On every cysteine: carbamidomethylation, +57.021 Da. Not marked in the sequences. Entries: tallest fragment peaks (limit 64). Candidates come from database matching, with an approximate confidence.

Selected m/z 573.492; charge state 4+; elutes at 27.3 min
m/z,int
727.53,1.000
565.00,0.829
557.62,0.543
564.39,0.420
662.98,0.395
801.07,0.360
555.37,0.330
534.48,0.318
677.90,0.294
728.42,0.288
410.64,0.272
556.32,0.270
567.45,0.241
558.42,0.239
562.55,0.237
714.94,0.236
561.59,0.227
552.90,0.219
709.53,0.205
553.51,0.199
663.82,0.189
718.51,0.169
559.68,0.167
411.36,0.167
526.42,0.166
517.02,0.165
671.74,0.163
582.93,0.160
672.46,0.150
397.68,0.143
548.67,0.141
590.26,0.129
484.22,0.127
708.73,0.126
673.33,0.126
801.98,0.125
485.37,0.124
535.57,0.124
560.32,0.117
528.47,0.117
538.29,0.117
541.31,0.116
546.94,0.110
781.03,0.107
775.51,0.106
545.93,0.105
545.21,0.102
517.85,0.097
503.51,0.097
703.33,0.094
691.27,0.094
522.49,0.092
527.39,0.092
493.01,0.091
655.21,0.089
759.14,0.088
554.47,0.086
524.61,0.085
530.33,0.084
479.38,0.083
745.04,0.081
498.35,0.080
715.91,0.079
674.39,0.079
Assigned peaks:
* 534.48 = y12+++
* 555.37 = b9-H2O++
* 564.39 = b9++
* 582.93 = y9++
* 590.26 = b5
* 662.98 = y10++
* 691.27 = b6
* 727.53 = y11++
* 801.07 = y12++
Best hit: MEAEETM[+15.9949]ECLQEFPEHHK
Posterior probability: 98%
Modified residues: oxidation on M7 | Molecular formula: C95H143N25O35S3 | Share of listed intensity explained: 26% | Measured neutral mass: 2289.939 Da

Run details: Recorded for this sample: run type: standard; material: synthetic tryptic peptide pool. Fragmentation was carried out by CID, with Orbitrap Fusion ETD as the instrument. Fragment masses are of low resolution, good to about 0.5 m/z. Source: synthetic peptides.